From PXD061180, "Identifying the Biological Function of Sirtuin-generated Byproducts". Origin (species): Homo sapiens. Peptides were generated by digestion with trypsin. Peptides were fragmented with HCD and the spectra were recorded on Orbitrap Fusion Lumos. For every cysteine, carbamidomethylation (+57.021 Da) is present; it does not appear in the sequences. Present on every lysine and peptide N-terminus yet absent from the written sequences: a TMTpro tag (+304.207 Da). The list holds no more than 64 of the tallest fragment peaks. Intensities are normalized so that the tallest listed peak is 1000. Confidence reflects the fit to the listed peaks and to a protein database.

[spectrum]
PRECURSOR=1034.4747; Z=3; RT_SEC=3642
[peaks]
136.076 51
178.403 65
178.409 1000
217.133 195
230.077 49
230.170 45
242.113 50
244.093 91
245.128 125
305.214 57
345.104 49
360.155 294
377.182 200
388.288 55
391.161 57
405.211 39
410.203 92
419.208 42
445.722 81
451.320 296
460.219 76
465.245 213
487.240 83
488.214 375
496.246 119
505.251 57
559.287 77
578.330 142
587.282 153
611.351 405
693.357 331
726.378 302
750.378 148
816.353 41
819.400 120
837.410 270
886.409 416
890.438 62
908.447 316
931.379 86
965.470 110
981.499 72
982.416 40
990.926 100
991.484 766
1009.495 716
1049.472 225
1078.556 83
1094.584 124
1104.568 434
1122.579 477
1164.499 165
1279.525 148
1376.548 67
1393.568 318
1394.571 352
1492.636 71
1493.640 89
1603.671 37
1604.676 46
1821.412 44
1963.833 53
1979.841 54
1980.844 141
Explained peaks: imm. Y (136.076), int(PF-CO) (217.133), int(ND) (230.077), int(DQ) (244.093), int(PF) (245.128), tag ion (305.214), int(NDD) (345.104), int(PFD) (360.155), int(FDQ) (391.161), y1 (451.320), b1 (465.245), int(PFDQ) (488.214), b2 (578.330), int(PFDQV) (587.282), y2 (611.351), b3 (693.357), y3 (726.378), b4 (750.378), b5-H2O (819.400), b5 (837.410), y4 (886.409), b6-H2O (890.438), b6 (908.447), a7 (981.499), b7-H2O (991.484), b7 (1009.495), y5 (1049.472), a8 (1094.584), b8-H2O (1104.568), b8 (1122.579), y6 (1164.499), y7 (1279.525), y8-NH3 (1376.548), y8 (1393.568), y8 13C (1394.571), y9 (1492.636), y9 13C (1493.640), y10-NH3 (1603.671), y10-NH3 13C (1604.676), y13 (1979.841)
Sequence: CLDGSATIPFDQVNDDYCDCK [99%]
PTMs: only the fixed ones
Monoisotopic mass: 3100.4073 Da
Bonds covered: 17 of 20
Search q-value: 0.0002
Species: Homo sapiens
Measured neutral mass: 3100.402 Da
Stretches of unproven order: P9-Q12